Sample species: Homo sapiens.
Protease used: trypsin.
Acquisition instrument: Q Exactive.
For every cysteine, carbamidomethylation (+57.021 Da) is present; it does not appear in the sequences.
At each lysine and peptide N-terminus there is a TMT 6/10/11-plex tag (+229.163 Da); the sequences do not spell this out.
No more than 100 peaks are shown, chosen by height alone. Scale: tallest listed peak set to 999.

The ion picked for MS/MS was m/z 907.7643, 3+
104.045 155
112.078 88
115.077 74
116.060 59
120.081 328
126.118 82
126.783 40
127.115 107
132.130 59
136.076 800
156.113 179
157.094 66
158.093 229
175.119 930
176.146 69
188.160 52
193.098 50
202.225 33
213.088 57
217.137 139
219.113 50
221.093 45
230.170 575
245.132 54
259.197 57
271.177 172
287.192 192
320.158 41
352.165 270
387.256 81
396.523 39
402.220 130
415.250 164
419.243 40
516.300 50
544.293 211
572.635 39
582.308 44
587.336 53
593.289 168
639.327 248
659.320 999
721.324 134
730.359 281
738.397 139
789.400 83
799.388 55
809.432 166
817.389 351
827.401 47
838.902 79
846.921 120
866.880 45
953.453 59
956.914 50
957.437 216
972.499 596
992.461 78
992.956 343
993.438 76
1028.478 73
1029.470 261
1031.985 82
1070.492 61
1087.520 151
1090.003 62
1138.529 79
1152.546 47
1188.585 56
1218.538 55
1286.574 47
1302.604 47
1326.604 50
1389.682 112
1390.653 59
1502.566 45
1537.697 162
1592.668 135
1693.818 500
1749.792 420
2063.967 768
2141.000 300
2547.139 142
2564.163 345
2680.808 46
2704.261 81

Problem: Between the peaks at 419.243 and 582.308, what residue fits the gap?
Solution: Between the peaks lies a gap of 163.065, matching tyrosine (Y), for which the residue mass is 163.063.

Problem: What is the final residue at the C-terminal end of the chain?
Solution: R = arginine.

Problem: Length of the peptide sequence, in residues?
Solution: Length: 22 residues.

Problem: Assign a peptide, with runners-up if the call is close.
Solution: GQEDASPDRFSNTDYAVGYMLR - high, 99%

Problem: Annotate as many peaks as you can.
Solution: 175.119: y1, 419.243: y3, 582.308: y4, 639.327: y5, 738.397: y6, 809.432: y7, 972.499: y8, 1087.520: y9, 1188.585: y10, 1302.604: y11, 846.921: y14++, 1031.985: y18++, 287.192: b1, 415.250: b2, 544.293: b3, 659.320: b4, 730.359: b5, 817.389: b6, 1029.470: b8, 593.289: b9++, 1749.792: b14, 1070.492: b18++, 2547.139: b21, 158.093: y1-NH3, 271.177: y2-NH3, 402.220: y3-NH3, 866.880: b14-NH3++, 259.197: a1, 387.256: a2, 516.300: a3, 193.098: internal GY-CO, 213.088: internal PD, 217.137: internal ML-CO, 221.093: internal GY, 245.132: internal ML, 320.158: internal VGY, 120.081: F immonium, 136.076: Y immonium, 230.170: whole tag, 126.118: tag reporter

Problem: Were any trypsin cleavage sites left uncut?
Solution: The number of missed sites is 1: after R9.